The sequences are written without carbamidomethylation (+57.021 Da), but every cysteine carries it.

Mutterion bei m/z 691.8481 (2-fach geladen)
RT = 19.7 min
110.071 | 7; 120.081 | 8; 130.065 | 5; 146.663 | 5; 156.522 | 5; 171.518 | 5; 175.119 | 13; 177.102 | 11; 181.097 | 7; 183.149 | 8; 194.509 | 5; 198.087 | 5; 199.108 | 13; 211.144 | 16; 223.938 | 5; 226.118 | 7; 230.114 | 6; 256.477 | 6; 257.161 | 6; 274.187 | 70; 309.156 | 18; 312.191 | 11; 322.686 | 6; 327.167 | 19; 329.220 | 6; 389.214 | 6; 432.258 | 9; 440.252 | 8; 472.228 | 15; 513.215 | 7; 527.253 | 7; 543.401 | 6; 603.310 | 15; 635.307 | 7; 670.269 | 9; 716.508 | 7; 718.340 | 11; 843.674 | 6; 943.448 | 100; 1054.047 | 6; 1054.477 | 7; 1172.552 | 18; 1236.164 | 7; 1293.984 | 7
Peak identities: y1 +R = 175.119; y2 +V = 274.187; y3 +D = 389.214; y5 +VD = 603.310; y6 +D = 718.340; y8 +PQ = 943.448; y8++ = 472.228; y10 +TQ = 1172.552; y11++ +P = 635.307; b2 +LP = 211.144; b3 +T = 312.191; b4 +Q = 440.252; y2-NH3 = 257.161; y9-NH3 = 1054.477; y9-H2O++ = 527.253; a2 = 183.149; internal PT-H2O = 181.097; internal PT = 199.108; internal QP = 226.118; internal TQ = 230.114; internal PTQ-H2O = 309.156; internal PTQ = 327.167; internal PQDVDD = 670.269
Peptide matches:
  LPTQPQDVDDVR 99%
PTMs: none; Formula: C58H95N17O22; Calculated monoisotopic mass: 1381.6838 Da; Mass error: -1.5 ppm; Neutral mass: 1381.682 Da

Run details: The peptides come from proteins digested with trypsin. Spectra from Q Exactive.